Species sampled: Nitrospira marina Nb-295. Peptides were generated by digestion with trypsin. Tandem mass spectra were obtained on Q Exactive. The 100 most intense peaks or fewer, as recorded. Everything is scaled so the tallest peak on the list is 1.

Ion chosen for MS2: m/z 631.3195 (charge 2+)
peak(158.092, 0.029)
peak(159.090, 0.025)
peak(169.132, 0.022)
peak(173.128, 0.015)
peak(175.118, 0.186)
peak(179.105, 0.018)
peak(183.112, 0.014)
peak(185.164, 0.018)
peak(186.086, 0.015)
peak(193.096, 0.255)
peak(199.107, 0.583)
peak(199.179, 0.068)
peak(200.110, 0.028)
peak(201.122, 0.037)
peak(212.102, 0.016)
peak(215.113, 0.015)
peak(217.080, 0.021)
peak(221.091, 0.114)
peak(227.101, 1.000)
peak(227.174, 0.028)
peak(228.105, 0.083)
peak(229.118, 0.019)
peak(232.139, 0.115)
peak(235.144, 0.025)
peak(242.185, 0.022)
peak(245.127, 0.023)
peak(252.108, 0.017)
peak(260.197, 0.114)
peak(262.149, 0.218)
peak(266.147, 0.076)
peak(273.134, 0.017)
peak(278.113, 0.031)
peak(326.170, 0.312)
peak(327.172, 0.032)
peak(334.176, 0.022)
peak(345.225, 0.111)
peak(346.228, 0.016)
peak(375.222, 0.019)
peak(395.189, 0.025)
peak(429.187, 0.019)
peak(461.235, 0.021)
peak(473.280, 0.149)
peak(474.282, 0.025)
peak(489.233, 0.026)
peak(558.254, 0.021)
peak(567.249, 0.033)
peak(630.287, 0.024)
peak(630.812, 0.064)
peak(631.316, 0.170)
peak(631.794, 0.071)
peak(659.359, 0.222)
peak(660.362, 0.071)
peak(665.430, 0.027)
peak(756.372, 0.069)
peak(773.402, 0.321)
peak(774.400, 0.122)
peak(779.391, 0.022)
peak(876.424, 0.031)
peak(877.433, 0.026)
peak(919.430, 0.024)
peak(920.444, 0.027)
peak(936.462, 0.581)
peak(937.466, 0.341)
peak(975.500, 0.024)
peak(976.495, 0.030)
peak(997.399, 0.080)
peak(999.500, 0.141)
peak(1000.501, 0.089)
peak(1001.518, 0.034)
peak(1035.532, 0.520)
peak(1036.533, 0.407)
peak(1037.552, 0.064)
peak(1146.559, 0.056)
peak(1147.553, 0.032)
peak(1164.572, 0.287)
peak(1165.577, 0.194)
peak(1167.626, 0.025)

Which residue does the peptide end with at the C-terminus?
Arginine, written R.

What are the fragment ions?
{"175.118": "y1", "232.139": "y2", "345.225": "y3", "473.280": "y4", "659.359": "y5", "773.402": "y6", "936.462": "y7", "1035.532": "y8", "1164.572": "y9", "227.101": "b2", "326.170": "b3", "489.233": "b4", "158.092": "y1-NH3", "215.113": "y2-NH3", "756.372": "y6-NH3", "919.430": "y7-NH3", "1146.559": "y9-H2O", "199.107": "a2", "461.235": "a4", "631.316": "parent^2", "201.122": "internal EV-CO", "229.118": "internal EV", "278.113": "internal YN", "429.187": "internal NWQ", "159.090": "imm(W)", "200.110": "a2 isotope", "228.105": "b2 isotope", "327.172": "b3 isotope", "346.228": "y3 isotope", "474.282": "y4 isotope", "660.362": "y5 isotope", "774.400": "y6 isotope", "937.466": "y7 isotope", "1036.533": "y8 isotope", "1147.553": "y9-H2O isotope", "1165.577": "y9 isotope"}

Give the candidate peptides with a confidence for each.
PEVYNWQLGR (secure, 99%)

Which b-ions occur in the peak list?
b2, b3 and b4.

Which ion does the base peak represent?
The peak at m/z 227.101 belongs to b2, i.e. the first 2 residues (PE), charge 1+.

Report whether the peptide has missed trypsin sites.
None present.

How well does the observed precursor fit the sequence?
From the calculated m/z, 631.3198, an error of -0.5 ppm follows.